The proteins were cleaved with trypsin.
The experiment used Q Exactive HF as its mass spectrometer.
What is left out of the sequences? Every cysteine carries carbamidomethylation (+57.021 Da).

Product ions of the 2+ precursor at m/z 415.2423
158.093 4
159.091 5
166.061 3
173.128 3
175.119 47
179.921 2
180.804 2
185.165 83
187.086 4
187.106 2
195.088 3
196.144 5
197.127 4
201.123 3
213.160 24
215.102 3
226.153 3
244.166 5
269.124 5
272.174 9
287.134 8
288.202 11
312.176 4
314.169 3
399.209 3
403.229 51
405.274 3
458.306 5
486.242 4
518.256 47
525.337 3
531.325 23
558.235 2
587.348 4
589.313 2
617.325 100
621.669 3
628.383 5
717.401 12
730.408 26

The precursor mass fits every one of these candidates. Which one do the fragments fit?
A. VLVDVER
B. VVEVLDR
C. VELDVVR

A
How many b and y ions match? 6 for A, 3 for B and 2 for C.

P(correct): 0.99
Annotation:
- y1-NH3, 158.093
- y1, 175.119
- a2, 185.165
- VD-CO internal, 187.106
- b2, 213.160
- VD internal, 215.102
- y2-NH3, 287.134
- VDV internal, 314.169
- y3, 403.229
- y4, 518.256
- y5, 617.325
- y6, 730.408